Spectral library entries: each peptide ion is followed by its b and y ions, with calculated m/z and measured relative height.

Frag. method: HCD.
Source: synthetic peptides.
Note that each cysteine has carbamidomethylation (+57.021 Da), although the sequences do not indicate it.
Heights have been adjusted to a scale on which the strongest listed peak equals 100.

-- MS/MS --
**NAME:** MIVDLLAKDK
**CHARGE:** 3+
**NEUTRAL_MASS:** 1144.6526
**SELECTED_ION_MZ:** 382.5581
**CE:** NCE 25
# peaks
147.113: 7 = y(1) / 195.621: 1 = y(3)(2+) / 231.140: 3 = y(4)(2+)
245.132: 22 = b(2) / 262.140: 14 = y(2) / 287.682: 3 = y(5)(2+)
344.200: 1 = b(3) / 344.224: 19 = y(6)(2+) / 390.235: 14 = y(3)
401.737: 19 = y(7)(2+) / 442.767: 3 = b(8)(2+) / 451.271: 100 = y(8)(2+)
459.227: 9 = b(4) / 461.272: 64 = y(4) / 507.813: 41 = y(9)(2+)
572.311: 3 = b(5) / 574.356: 43 = y(5) / 687.440: 38 = y(6)
756.432: 1 = b(7) / 802.467: 75 = y(7) / 901.535: 12 = y(8)

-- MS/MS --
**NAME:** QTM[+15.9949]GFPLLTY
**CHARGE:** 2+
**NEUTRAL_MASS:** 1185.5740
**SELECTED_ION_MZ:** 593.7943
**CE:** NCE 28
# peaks
182.081: 95 = y(1) / 283.129: 100 = y(2) / 581.239: 21 = b(5)
606.350: 18 = y(5) / 791.376: 59 = b(7) / 904.460: 30 = b(8)

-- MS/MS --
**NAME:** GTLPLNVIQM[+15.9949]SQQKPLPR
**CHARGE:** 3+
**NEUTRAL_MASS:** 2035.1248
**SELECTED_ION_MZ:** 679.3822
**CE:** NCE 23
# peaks
159.076: 2 = b(2) / 175.119: 1 = y(1) / 272.160: 2 = b(3)
369.213: 2 = b(4) / 477.280: 1 = y(8)(2+) / 482.297: 3 = b(5)
482.309: 3 = y(4) / 550.798: 2 = y(9)(2+) / 596.340: 1 = b(6)
610.404: 1 = y(5) / 614.827: 6 = y(10)(2+) / 671.369: 19 = y(11)(2+)
695.409: 2 = b(7) / 720.903: 8 = y(12)(2+) / 777.919: 18 = b(14)(2+)
777.925: 18 = y(13)(2+) / 808.493: 1 = b(8) / 834.467: 8 = y(14)(2+)
882.987: 100 = b(16)(2+) / 882.993: 100 = y(15)(2+) / 939.535: 5 = y(16)(2+)
953.553: 1 = y(8) / 1228.647: 1 = y(10)

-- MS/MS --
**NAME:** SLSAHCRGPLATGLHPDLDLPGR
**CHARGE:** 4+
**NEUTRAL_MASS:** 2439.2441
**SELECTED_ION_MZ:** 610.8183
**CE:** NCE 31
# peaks
175.119: 11 = y(1) / 201.123: 30 = b(2) / 288.155: 4 = b(3)
329.193: 11 = y(3) / 441.738: 62 = y(8)(2+) / 442.277: 17 = y(4)
496.251: 6 = b(5) / 510.267: 13 = y(9)(2+) / 540.274: 5 = b(10)(2+)
557.304: 11 = y(5) / 590.962: 6 = b(17)(3+) / 645.844: 7 = y(12)(2+)
649.007: 15 = y(18)(3+) / 654.828: 13 = b(13)(2+) / 666.999: 7 = b(19)(3+)
670.388: 18 = y(6) / 681.362: 9 = y(13)(2+) / 694.694: 25 = y(19)(3+)
711.370: 23 = b(14)(2+) / 718.373: 12 = y(20)(3+) / 747.383: 100 = y(21)(3+)
779.899: 26 = b(15)(2+) / 785.415: 24 = y(7) / 882.468: 43 = y(8)

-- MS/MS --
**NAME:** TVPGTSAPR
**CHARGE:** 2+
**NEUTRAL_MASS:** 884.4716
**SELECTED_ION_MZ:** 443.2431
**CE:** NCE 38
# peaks
175.119: 33 = y(1) / 201.123: 14 = b(2) / 272.172: 34 = y(2)
343.185: 30 = y(7)(2+) / 430.241: 24 = y(4) / 531.289: 29 = y(5)
588.310: 100 = y(6) / 685.363: 75 = y(7)

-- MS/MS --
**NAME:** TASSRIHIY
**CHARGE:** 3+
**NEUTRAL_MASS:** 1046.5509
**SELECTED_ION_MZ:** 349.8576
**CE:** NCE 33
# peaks
173.092: 28 = b(2) / 182.081: 100 = y(1) / 295.165: 37 = y(2)
432.224: 12 = y(3) / 438.240: 14 = y(7)(2+) / 473.759: 10 = y(8)(2+)
503.257: 33 = b(5) / 616.341: 15 = b(6) / 753.400: 16 = b(7)
788.441: 19 = y(6) / 875.473: 13 = y(7)

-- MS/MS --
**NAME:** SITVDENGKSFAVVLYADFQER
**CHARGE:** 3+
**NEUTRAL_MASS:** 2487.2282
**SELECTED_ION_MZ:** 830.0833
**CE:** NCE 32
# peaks
175.119: 20 = y(1) / 201.123: 25 = b(2) / 302.171: 12 = b(3)
579.289: 41 = y(4) / 625.307: 9 = b(12)(2+) / 694.315: 38 = y(5)
765.353: 49 = y(6) / 928.416: 100 = y(7) / 1041.500: 57 = y(8)
1044.505: 7 = y(18)(2+) / 1140.568: 25 = y(9) / 1178.569: 5 = b(11)
1239.637: 11 = y(10) / 1249.606: 29 = b(12) / 1348.674: 16 = b(13)

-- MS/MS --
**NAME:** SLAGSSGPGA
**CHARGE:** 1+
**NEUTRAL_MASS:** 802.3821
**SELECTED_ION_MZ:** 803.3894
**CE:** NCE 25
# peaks
201.123: 3 = b(2) / 244.129: 100 = y(3) / 272.160: 5 = b(3)
301.151: 76 = y(4) / 329.182: 6 = b(4) / 388.183: 90 = y(5)
416.214: 15 = b(5) / 475.215: 29 = y(6) / 503.246: 25 = b(6)
532.236: 69 = y(7) / 560.267: 63 = b(7) / 603.273: 95 = y(8)
657.320: 6 = b(8) / 714.342: 22 = b(9) / 716.357: 3 = y(9)

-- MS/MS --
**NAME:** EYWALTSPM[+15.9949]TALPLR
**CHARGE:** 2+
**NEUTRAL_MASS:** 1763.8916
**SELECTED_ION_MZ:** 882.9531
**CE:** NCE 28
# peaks
175.119: 29 = y(1) / 293.113: 19 = b(2) / 385.256: 59 = y(3)
479.193: 37 = b(3) / 498.340: 15 = y(4) / 501.276: 8 = y(9)(2+)
550.230: 49 = b(4) / 608.342: 3 = y(11)(2+) / 663.314: 19 = b(5)
764.361: 9 = b(6) / 914.513: 82 = y(8) / 1001.545: 67 = y(9)
1102.593: 100 = y(10) / 1215.677: 38 = y(11) / 1286.714: 22 = y(12)

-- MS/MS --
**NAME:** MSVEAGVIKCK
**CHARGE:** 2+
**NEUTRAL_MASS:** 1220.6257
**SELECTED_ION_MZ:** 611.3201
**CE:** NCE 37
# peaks
147.113: 63 = y(1) / 219.080: 66 = b(2) / 307.143: 87 = y(2)
318.148: 15 = b(3) / 352.710: 4 = y(6)(2+) / 388.228: 12 = y(7)(2+)
435.238: 91 = y(3) / 447.191: 11 = b(4) / 452.750: 11 = y(8)(2+)
502.284: 11 = y(9)(2+) / 545.800: 12 = y(10)(2+) / 548.323: 54 = y(4)
575.249: 2 = b(6) / 647.391: 11 = y(5) / 704.412: 100 = y(6)
775.449: 95 = y(7) / 904.492: 73 = y(8) / 1003.560: 24 = y(9)
1090.593: 29 = y(10)

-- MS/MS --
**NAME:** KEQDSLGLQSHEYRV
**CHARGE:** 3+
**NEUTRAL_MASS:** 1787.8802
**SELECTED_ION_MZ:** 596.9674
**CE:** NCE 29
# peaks
118.086: 5 = y(1) / 258.145: 15 = b(2) / 274.187: 11 = y(2)
294.635: 2 = b(5)(2+) / 351.177: 4 = b(6)(2+) / 352.180: 44 = y(5)(2+)
379.688: 9 = b(7)(2+) / 386.203: 9 = b(3) / 395.696: 41 = y(6)(2+)
436.230: 6 = b(8)(2+) / 437.251: 56 = y(3) / 459.725: 16 = y(7)(2+)
500.259: 4 = b(9)(2+) / 501.230: 25 = b(4) / 516.267: 15 = y(8)(2+)
543.775: 5 = b(10)(2+) / 544.778: 52 = y(9)(2+) / 566.293: 61 = y(4)
588.262: 15 = b(5) / 601.320: 19 = y(10)(2+) / 612.304: 9 = b(11)(2+)
644.836: 52 = y(11)(2+) / 676.826: 20 = b(12)(2+) / 701.346: 14 = b(6)
702.349: 53 = y(12)(2+) / 703.352: 60 = y(5) / 758.357: 100 = b(13)(2+)
758.368: 100 = b(7) / 766.379: 67 = y(13)(2+) / 790.384: 93 = y(6)
830.900: 86 = y(14)(2+) / 836.408: 7 = b(14)(2+) / 871.452: 36 = b(8)
918.443: 44 = y(7) / 999.511: 8 = b(9) / 1031.527: 5 = y(8)
1086.543: 9 = b(10) / 1088.548: 28 = y(9) / 1201.632: 4 = y(10)
1288.664: 4 = y(11) / 1403.691: 2 = y(12)

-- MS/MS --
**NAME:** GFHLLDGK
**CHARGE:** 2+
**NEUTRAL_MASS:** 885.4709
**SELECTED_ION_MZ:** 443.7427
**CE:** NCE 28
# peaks
147.113: 9 = y(1) / 204.134: 84 = y(2) / 205.097: 4 = b(2)
319.161: 11 = y(3) / 341.698: 100 = y(6)(2+) / 342.156: 47 = b(3)
415.232: 7 = y(7)(2+) / 432.245: 21 = y(4) / 455.240: 22 = b(4)
545.329: 39 = y(5) / 568.324: 8 = b(5) / 682.388: 27 = y(6)
683.351: 34 = b(6) / 740.373: 4 = b(7)

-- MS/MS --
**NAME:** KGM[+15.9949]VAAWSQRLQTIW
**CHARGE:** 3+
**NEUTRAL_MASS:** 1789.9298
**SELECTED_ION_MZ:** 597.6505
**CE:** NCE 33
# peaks
167.083: 1 = b(3)(2+) / 186.124: 2 = b(2) / 205.097: 100 = y(1)
252.136: 2 = b(5)(2+) / 287.655: 1 = b(6)(2+) / 318.181: 8 = y(2)
333.159: 4 = b(3) / 380.694: 2 = b(7)(2+) / 419.229: 1 = y(3)
432.228: 6 = b(4) / 503.265: 8 = b(5) / 566.290: 9 = b(10)(2+)
574.302: 14 = b(6) / 622.832: 9 = b(11)(2+) / 644.844: 1 = y(10)(2+)
680.362: 1 = y(11)(2+) / 686.861: 32 = b(12)(2+) / 729.896: 4 = y(12)(2+)
737.385: 58 = b(13)(2+) / 760.381: 4 = b(7) / 793.927: 18 = b(14)(2+)
816.473: 1 = y(6) / 847.413: 1 = b(8) / 944.531: 1 = y(7)
975.472: 1 = b(9) / 1031.563: 1 = y(8)